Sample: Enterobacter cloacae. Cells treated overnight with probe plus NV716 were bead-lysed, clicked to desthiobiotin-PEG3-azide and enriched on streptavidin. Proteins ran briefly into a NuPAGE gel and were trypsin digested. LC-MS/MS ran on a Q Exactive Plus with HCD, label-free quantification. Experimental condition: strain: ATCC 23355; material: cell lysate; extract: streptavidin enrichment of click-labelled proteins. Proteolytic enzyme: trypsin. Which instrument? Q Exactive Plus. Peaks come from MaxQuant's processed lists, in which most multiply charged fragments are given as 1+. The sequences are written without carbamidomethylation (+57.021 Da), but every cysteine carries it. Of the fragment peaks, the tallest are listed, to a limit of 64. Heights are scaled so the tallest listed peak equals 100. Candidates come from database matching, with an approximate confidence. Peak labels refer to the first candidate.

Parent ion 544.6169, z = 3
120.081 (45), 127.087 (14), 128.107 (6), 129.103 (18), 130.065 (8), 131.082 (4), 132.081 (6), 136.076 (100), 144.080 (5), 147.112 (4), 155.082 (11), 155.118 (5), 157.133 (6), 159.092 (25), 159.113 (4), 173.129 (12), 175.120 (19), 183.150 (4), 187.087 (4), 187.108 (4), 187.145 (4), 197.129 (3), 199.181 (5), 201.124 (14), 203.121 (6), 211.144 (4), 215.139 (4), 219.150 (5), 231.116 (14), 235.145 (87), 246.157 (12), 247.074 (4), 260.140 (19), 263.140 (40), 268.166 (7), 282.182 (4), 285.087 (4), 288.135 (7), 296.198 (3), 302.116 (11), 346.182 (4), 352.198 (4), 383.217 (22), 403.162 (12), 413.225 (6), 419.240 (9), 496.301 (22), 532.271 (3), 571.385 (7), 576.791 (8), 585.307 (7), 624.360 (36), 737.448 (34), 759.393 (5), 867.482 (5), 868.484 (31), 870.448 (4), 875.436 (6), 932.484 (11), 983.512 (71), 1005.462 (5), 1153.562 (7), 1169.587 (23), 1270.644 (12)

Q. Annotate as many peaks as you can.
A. 175.120: y1 +R, 246.157: y2 +A, 383.217: y3 +H, 496.301: y4 +I, 624.360: y5 +Q, 737.448: y6 +L, 868.484: y7 +M, 983.512: y8 +D, 1169.587: y9 +W, 585.307: y9^2+, 1270.644: y10 +T, 263.140: b2 +YV, 576.791: y9-17^2+, 235.145: a2, 173.129: internal-VT-28, 201.124: internal-VT, 247.074: internal-DM, 260.140: internal-TW-28, 288.135: internal-TW, 302.116: internal-WD, 403.162: internal-TWD, 136.076: Y immonium, 159.092: W immonium

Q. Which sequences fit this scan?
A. YVVTWDMLQIHAR
Probability correct: 99%
Other possibilities: none